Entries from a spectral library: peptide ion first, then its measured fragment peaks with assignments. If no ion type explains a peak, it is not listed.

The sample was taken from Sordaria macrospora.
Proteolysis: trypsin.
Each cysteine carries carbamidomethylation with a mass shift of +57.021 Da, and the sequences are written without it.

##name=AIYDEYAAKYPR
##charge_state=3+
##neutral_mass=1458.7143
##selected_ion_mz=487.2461
m/z;Height;ion
102.055;1.2;imm(E)
136.076;53.2;imm(Y)
157.134;100.0;a2
175.119;5.8;y1
185.129;15.6;b2
200.139;1.8;internal-AK
207.113;3.9;internal-YA-CO
217.082;3.4;internal-DE-CO
235.108;3.6;internal-YA
245.077;9.1;internal-DE
251.103;12.8;internal-YD-CO
255.145;3.3;y2-NH3
265.119;3.7;internal-EY-CO
272.172;15.8;y2
275.103;1.2;internal-EY-H2O
279.098;28.0;internal-YD
293.113;2.6;internal-EY
317.688;2.4;y5²⁺
353.206;4.8;y6²⁺
390.130;2.0;internal-YDE-H2O
408.141;26.1;internal-YDE
418.208;1.4;y3-NH3
434.739;11.8;y7²⁺
435.236;25.6;y3
479.179;6.3;internal-DEYA
547.766;1.2;y9-H2O²⁺
563.333;20.7;y4
571.203;3.5;internal-YDEY
617.337;1.0;y5-NH3
634.366;44.7;y5
688.375;2.5;y6-NH3
705.405;57.0;y6
868.470;30.7;y7
979.502;13.4;y8-H2O
997.512;37.9;y8
1112.536;45.6;y9
1275.604;57.4;y10
END
Match probability: 99%

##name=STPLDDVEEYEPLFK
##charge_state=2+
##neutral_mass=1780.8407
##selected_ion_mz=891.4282
m/z;Height;ion
129.102;6.1;y1-H2O
130.086;3.7;y1-NH3
136.075;3.6;imm(Y)
147.113;9.3;y1
161.092;7.9;a2
189.087;7.4;b2
268.130;11.1;b3-H2O
294.181;30.3;y2
326.171;43.4;internal-PLD
344.145;4.1;internal-LDD
358.212;5.9;internal-PLF
407.264;5.1;y3
441.198;58.4;internal-PLDD
504.318;100.0;y4
540.266;19.6;internal-PLDDV
615.350;5.9;y5-H2O
633.365;14.7;y5
669.309;10.2;internal-PLDDVE
788.875;3.9;y13-NH3²⁺
796.420;22.3;y6
908.444;3.7;y7-NH3
925.467;24.6;y7
1036.493;5.4;y8-H2O
1054.511;61.0;y8
1153.573;19.5;y9
1383.628;44.8;y11
1384.631;52.9;y11 M+1
1496.714;9.5;y12
END
Match probability: 99%

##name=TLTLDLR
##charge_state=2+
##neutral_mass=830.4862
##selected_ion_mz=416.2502
m/z;Height;ion
74.060;7.4;a1
86.097;29.9;imm(L/I)
88.040;2.5;imm(D)
175.119;8.2;y1
187.144;100.0;a2
197.128;2.4;b2-H2O
215.139;18.6;b2
271.177;2.2;y2-NH3
288.203;45.8;y2
316.189;1.1;b3
330.166;2.1;internal-TLD
356.720;2.3;y6-H2O²⁺
403.229;7.7;y3
407.245;3.1;precursor-H2O²⁺
516.314;6.8;y4
617.361;35.7;y5
END
Match probability: 99%

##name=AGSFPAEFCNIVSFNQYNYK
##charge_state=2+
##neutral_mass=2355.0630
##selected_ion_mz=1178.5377
m/z;Height;ion
169.097;13.2;internal-PA
198.087;6.6;b3-H2O
216.098;12.0;b3
278.114;4.0;internal-YN
298.139;26.0;internal-PAE
310.176;12.2;y2
345.157;6.7;b4-H2O
407.191;3.8;y3-NH3
424.219;23.3;y3
442.205;4.3;b5-H2O
445.208;17.2;internal-FPAE
513.242;7.0;b6-H2O
535.230;4.0;internal-FCNI
587.282;24.1;y4
605.243;7.5;internal-PAEFC
642.288;9.4;b7-H2O
660.299;6.4;b7
698.316;7.5;y5-NH3
715.340;9.7;y5
719.279;13.0;internal-PAEFCN
789.352;6.7;b8-H2O
829.383;33.8;y6
976.456;20.6;y7
1046.459;8.6;y8-NH3
1063.484;100.0;y8
1145.523;9.0;y9-NH3
1162.559;67.6;y9
1194.516;5.4;b11
1275.638;10.9;y10
1389.679;16.1;y11
1549.723;15.1;y12
1696.779;22.5;y13
1896.859;8.9;y15
1993.896;32.3;y16
END
Match probability: 99%

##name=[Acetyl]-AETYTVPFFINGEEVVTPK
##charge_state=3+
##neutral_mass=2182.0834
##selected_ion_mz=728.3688
m/z;Height;ion
173.128;9.0;internal-TV-CO
201.124;5.6;internal-TV
217.133;41.5;internal-PF-CO
226.156;9.4;y2-H2O
237.122;13.2;internal-TY-CO
243.097;53.2;b2
244.166;73.6;y2
245.129;53.4;internal-PF
247.108;14.0;internal-TY-H2O
265.118;12.5;internal-TY
316.150;8.7;a3
326.134;88.0;b3-H2O
344.145;53.5;b3
345.213;66.1;y3
348.156;29.8;internal-TYT-H2O
366.164;6.9;internal-TYT
392.196;44.4;internal-PFF
430.156;3.8;internal-NGEE
444.281;13.1;y4
489.197;34.0;b4-H2O
505.281;7.9;internal-PFFI
507.208;5.3;b4
543.346;18.7;y5
590.246;67.4;b5-H2O
608.255;5.2;b5
619.324;7.2;internal-PFFIN
672.391;13.1;y6
689.315;54.0;b6-H2O
858.459;53.5;y8
933.424;4.2;b8-H2O
955.467;17.3;y9-NH3
972.500;100.0;y9
1068.550;13.6;y10-NH3
1085.581;47.2;y10
1215.617;4.2;y11-NH3
1232.648;26.5;y11
1379.716;7.8;y12
1380.719;8.5;y12 M+1
1476.761;23.7;y13
END
Match probability: 99%

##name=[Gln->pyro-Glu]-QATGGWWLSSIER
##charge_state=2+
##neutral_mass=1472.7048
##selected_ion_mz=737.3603
m/z;Height;ion
159.092;27.5;imm(W)
175.119;13.3;y1
216.114;2.6;internal-GW-CO
244.107;4.8;internal-GW
266.114;3.9;b3-H2O
301.130;3.7;internal-GGW
304.162;8.4;y2
323.134;8.3;b4-H2O
341.145;10.8;b4
345.171;3.0;internal-WW-CO
370.172;7.4;a5
373.168;1.9;internal-WW
380.157;7.3;b5-H2O
398.167;37.9;b5
402.177;4.9;internal-TGGW
417.246;3.6;y3
504.278;16.8;y4
556.250;18.1;a6
566.236;3.2;b6-H2O
573.295;2.0;y5-H2O
574.287;1.3;y5-NH3
584.246;35.0;b6
591.309;64.3;y5
686.381;2.8;y6-H2O
687.361;1.1;y6-NH3
704.394;72.1;y6
742.335;1.6;a7
770.323;8.5;b7
873.444;2.6;y7-NH3
890.473;100.0;y7
1076.553;12.5;y8
1133.575;6.8;y9
1190.590;3.3;y10
END
Match probability: 99%